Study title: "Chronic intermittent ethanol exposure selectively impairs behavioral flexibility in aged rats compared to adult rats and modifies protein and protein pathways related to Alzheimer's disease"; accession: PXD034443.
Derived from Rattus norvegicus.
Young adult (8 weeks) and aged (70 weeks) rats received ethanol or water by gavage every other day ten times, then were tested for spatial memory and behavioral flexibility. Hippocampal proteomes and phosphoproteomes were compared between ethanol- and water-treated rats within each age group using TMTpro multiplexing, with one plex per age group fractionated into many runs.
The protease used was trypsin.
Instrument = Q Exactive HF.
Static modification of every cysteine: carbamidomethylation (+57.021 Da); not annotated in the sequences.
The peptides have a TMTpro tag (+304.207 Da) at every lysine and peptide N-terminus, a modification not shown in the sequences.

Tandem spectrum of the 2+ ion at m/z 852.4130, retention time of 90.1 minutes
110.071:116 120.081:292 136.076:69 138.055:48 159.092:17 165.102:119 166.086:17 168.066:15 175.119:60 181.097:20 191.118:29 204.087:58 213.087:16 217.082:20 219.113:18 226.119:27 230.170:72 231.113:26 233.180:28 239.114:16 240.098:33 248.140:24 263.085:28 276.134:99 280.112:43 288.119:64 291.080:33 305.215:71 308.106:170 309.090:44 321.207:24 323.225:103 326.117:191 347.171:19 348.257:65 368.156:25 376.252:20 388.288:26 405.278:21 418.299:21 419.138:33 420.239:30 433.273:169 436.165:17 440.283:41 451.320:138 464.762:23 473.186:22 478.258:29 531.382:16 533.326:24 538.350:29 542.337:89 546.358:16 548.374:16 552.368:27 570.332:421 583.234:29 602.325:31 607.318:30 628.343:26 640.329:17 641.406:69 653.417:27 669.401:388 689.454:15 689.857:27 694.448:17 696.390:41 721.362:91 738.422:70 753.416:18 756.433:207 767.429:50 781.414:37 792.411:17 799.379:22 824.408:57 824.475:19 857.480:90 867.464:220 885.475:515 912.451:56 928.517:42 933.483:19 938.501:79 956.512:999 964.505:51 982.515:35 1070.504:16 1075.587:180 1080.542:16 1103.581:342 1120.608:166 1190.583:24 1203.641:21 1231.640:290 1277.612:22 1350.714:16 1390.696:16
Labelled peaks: 166.086 y1; 326.117 y2; 473.186 y3; 433.273 b1; 570.332 b2; 669.401 b3; 756.433 b4; 885.475 b5; 956.512 b6; 1103.581 b7; 1231.640 b8; 689.857 b9^2; 308.106 y2-H2O; 583.234 y4-H2O; 738.422 b4-H2O; 867.464 b5-H2O; 938.501 b6-H2O; 607.318 b8-H2O^2; 405.278 a1; 542.337 a2; 641.406 a3; 857.480 a5; 928.517 a6; 1075.587 a7; 1203.641 a8; 191.118 internal AF-CO; 217.082 internal SE; 219.113 internal AF; 248.140 internal FQ-CO; 276.134 internal FQ; 288.119 internal SEA; 347.171 internal AFQ; 436.165 internal QFC; 110.071 imm. H; 120.081 imm. F; 305.215 whole tag
Likeliest peptide: QHVSEAFQFCF
ID confidence: 0.99
Modified residues: only the fixed ones
Chemical formula: C72[13C]7H111N17[15N]2O21S
Calculated monoisotopic mass: 1702.8098 Da
Error: +1.0 ppm
Intensity explained: 70%
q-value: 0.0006
Neutral mass: 1702.811 Da